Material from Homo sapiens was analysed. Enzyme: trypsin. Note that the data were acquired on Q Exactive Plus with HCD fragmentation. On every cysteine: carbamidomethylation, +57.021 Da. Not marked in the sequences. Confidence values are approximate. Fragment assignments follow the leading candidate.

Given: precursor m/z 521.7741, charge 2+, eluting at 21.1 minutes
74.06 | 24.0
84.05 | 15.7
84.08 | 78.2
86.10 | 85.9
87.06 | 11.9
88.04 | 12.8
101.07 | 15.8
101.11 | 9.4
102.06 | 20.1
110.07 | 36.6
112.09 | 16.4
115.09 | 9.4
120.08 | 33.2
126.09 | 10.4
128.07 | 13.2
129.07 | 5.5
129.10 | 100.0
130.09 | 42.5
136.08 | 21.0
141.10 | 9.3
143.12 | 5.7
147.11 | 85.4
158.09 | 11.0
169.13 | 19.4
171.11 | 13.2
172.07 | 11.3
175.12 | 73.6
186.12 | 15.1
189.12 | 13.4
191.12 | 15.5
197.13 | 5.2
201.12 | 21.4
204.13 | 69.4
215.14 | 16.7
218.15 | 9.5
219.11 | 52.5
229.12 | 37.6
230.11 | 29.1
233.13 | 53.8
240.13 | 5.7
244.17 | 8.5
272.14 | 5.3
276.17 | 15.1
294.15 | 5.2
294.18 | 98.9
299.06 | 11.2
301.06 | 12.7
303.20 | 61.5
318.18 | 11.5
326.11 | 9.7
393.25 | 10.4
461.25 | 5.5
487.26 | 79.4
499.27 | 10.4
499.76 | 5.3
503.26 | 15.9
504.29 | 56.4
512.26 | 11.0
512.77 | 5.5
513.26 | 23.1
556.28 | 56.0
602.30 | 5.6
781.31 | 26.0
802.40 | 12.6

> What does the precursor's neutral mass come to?
It comes to 1041.534 Da, via (m/z − 1.00728) × 2.

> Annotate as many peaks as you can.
[(175.12, "y1 +R"), (276.17, "y2 +T"), (487.26, "y4 +PN"), (602.30, "y5 +D"), (172.07, "b2 +NG"), (556.28, "b5 +LRD"), (158.09, "y1-NH3"), (87.06, "a1"), (512.77, "prec-H2O 2+"), (513.26, "prec-NH3 2+"), (74.06, "T immonium"), (86.10, "L/I immonium"), (88.04, "D immonium"), (112.09, "R-NH3 immonium")]

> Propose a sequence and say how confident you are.
NGLRDPNTR
Assignment confidence: very high, 98%